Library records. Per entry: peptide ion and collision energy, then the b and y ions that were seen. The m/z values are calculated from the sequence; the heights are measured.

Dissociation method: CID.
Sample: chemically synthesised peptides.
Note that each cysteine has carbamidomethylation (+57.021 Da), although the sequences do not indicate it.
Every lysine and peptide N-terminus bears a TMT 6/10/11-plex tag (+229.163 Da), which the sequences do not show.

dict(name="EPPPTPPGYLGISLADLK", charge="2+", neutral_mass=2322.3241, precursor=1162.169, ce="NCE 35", ions=[
    (359.213,25,"b1+"),
    (376.276,13,"y1+"),
    (456.266,9,"b2+"),
    (489.360,55,"y2+"),
    (553.318,2,"b3+"),
    (604.387,8,"y3+"),
    (661.400,1,"y10++"),
    (675.424,9,"y4+"),
    (738.437,2,"y12++"),
    (751.419,27,"b5+"),
    (786.964,100,"y13++"),
    (788.508,58,"y5+"),
    (837.487,2,"y14++"),
    (848.472,3,"b6+"),
    (875.540,20,"y6+"),
    (886.014,8,"y15++"),
    (934.540,99,"y16++"),
    (945.524,5,"b7+"),
    (988.624,10,"y7+"),
    (1002.546,2,"b8+"),
    (1045.646,17,"y8+"),
    (1278.693,7,"b10+"),
    (1321.793,4,"y10+"),
    (1335.715,2,"b11+"),
    (1378.814,7,"y11+"),
    (1448.799,3,"b12+"),
    (1475.867,4,"y12+"),
    (1535.831,1,"b13+"),
    (1572.920,37,"y13+"),
    (1648.915,2,"b14+"),
    (1673.968,2,"y14+"),
    (1719.952,2,"b15+"),
    (1771.020,6,"y15+"),
    (1834.979,5,"b16+"),
    (1868.073,2,"y16+"),
    (1948.063,3,"b17+"),
    (1965.126,12,"y17+")
])

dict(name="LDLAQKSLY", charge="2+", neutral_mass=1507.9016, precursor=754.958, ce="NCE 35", ions=[
    (343.254,13,"b1+"),
    (458.281,82,"b2+"),
    (564.363,50,"b6++"),
    (571.365,18,"b3+"),
    (607.879,80,"b7++"),
    (642.402,21,"b4+"),
    (664.421,100,"b8++"),
    (739.455,16,"y4+"),
    (770.461,13,"b5+"),
    (867.514,16,"y5+"),
    (938.551,25,"y6+"),
    (1051.635,63,"y7+"),
    (1166.662,26,"y8+")
])

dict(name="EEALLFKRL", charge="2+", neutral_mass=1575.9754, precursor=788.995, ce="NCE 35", ions=[
    (288.203,1,"y2+"),
    (359.213,22,"b1+"),
    (396.768,2,"y4++"),
    (453.310,1,"y5++"),
    (488.255,43,"b2+"),
    (509.852,3,"y6++"),
    (545.371,36,"y7++"),
    (559.292,29,"b3+"),
    (609.892,64,"y8++"),
    (645.461,38,"y3+"),
    (672.377,48,"b4+"),
    (723.448,100,"b8++"),
    (792.529,5,"y4+"),
    (905.613,25,"y5+"),
    (932.529,12,"b6+"),
    (1018.697,21,"y6+"),
    (1089.735,37,"y7+"),
    (1218.777,23,"y8+"),
    (1289.787,7,"b7+")
])

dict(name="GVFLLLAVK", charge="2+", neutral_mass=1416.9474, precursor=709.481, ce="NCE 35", ions=[
    (287.192,10,"b1+"),
    (376.276,91,"y1+"),
    (386.260,18,"b2+"),
    (443.320,6,"y6++"),
    (475.344,37,"y2+"),
    (516.855,3,"y7++"),
    (533.328,27,"b3+"),
    (546.381,41,"y3+"),
    (566.389,4,"y8++"),
    (646.413,42,"b4+"),
    (659.465,100,"y4+"),
    (759.497,64,"b5+"),
    (772.549,32,"y5+"),
    (872.581,32,"b6+"),
    (885.633,18,"y6+"),
    (943.618,50,"b7+"),
    (1032.702,32,"y7+"),
    (1042.686,41,"b8+")
])

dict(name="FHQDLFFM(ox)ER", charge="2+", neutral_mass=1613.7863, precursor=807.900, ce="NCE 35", ions=[
    (377.239,14,"b1+"),
    (757.383,100,"b4+"),
    (858.418,57,"y6+"),
    (1238.562,14,"y9+")
])

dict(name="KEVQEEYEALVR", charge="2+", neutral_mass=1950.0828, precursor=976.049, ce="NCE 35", ions=[
    (387.271,1,"y3+"),
    (458.309,13,"y4+"),
    (504.753,2,"y8++"),
    (587.428,21,"b1+"),
    (601.345,12,"b6++"),
    (682.838,10,"y11++"),
    (716.471,26,"b2+"),
    (747.398,36,"b8++"),
    (750.414,20,"y6+"),
    (782.917,57,"b9++"),
    (815.539,8,"b3+"),
    (839.459,17,"b10++"),
    (879.457,16,"y7+"),
    (888.993,11,"b11++"),
    (943.598,100,"b4+"),
    (1008.500,7,"y8+"),
    (1072.640,11,"b5+"),
    (1136.558,6,"y9+"),
    (1201.683,13,"b6+"),
    (1235.627,17,"y10+"),
    (1364.746,17,"b7+"),
    (1493.789,16,"b8+"),
    (1564.826,4,"b9+"),
    (1677.910,8,"b10+"),
    (1776.978,9,"b11+")
])

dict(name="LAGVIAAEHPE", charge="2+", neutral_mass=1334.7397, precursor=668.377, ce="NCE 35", ions=[
    (245.113,16,"y2+"),
    (343.254,4,"b1+"),
    (382.172,6,"y3+"),
    (414.291,3,"b2+"),
    (471.313,2,"b3+"),
    (511.215,1,"y4+"),
    (546.324,100,"b9++"),
    (570.381,11,"b4+"),
    (582.252,2,"y5+"),
    (594.851,6,"b10++"),
    (653.289,2,"y6+"),
    (683.465,14,"b5+"),
    (754.502,15,"b6+"),
    (766.373,3,"y7+"),
    (825.540,15,"b7+"),
    (922.463,2,"y9+"),
    (954.582,76,"b8+"),
    (993.500,4,"y10+"),
    (1091.641,26,"b9+")
])

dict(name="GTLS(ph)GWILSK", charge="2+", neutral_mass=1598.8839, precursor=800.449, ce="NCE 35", ions=[
    (287.192,5,"b1+"),
    (376.276,73,"y1+"),
    (388.239,11,"b2+"),
    (438.281,2,"y5++"),
    (463.308,52,"y2+"),
    (466.792,2,"y6++"),
    (501.323,14,"b3+"),
    (550.291,1,"y7++"),
    (576.392,57,"y3+"),
    (606.833,4,"y8++"),
    (657.357,15,"y9++"),
    (668.322,13,"b4+"),
    (689.476,38,"y4+"),
    (725.343,15,"b5+"),
    (875.555,16,"y5+"),
    (911.423,19,"b6+"),
    (932.577,100,"y6+"),
    (1024.507,20,"b7+"),
    (1099.575,13,"y7+"),
    (1137.591,21,"b8+"),
    (1212.659,3,"y8+"),
    (1224.623,8,"b9+")
])

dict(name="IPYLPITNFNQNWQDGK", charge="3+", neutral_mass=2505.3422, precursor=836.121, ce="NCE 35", ions=[
    (343.254,33,"b1+"),
    (376.276,100,"y1+"),
    (433.297,33,"y2+"),
    (548.324,50,"y3+"),
    (609.807,17,"y8++"),
    (676.383,67,"y4+"),
    (683.341,17,"y9++"),
    (716.454,67,"b4+"),
    (740.363,33,"y10++"),
    (813.507,17,"b5+"),
    (862.462,33,"y5+"),
    (895.955,33,"y13++"),
    (926.591,33,"b6+"),
    (976.505,17,"y6+"),
    (1027.639,33,"b7+"),
    (1082.555,67,"y16++")
])